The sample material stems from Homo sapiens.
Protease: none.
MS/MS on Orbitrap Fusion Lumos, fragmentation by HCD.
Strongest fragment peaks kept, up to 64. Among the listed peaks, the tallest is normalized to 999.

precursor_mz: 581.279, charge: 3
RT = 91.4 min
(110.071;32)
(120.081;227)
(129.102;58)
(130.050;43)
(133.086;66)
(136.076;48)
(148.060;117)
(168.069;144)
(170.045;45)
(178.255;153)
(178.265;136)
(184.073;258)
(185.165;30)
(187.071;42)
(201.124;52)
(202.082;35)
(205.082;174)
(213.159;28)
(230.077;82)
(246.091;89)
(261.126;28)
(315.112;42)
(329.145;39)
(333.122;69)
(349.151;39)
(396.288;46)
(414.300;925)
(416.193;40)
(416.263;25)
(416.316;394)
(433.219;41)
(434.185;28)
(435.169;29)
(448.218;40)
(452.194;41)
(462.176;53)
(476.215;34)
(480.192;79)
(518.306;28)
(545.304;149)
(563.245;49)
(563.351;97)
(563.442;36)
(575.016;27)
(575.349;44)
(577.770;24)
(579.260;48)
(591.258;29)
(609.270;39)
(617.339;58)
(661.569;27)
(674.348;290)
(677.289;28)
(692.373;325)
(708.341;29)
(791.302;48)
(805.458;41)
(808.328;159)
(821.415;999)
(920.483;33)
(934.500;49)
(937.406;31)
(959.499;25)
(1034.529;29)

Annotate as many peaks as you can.
148.060 y1 +E | 205.082 y2 +G | 545.304 y5 +RIA | 674.348 y6 +E | 821.415 y7 +F | 934.500 y8 +I | 246.091 b2 +MN | 333.122 b3 +S | 480.192 b4 +F | 579.260 b5 +V | 808.328 b7 +ND | 130.050 y1-18 | 187.071 y2-18 | 315.112 b3-18 | 462.176 b4-18 | 791.302 b7-17 | 452.194 a4 | 184.073 NS-18 internal | 202.082 NS internal | 230.077 ND internal | 329.145 VND internal | 349.151 NSF internal | 433.219 FER internal | 448.218 NSFV internal | 476.215 FVND internal | 120.081 imm(F)

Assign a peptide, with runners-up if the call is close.
MNSFVNDIFERIAGE [confident]

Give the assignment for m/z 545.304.
Ion y5 is the peak at m/z 545.304: the last 5 residues (RIAGE), charge 1+.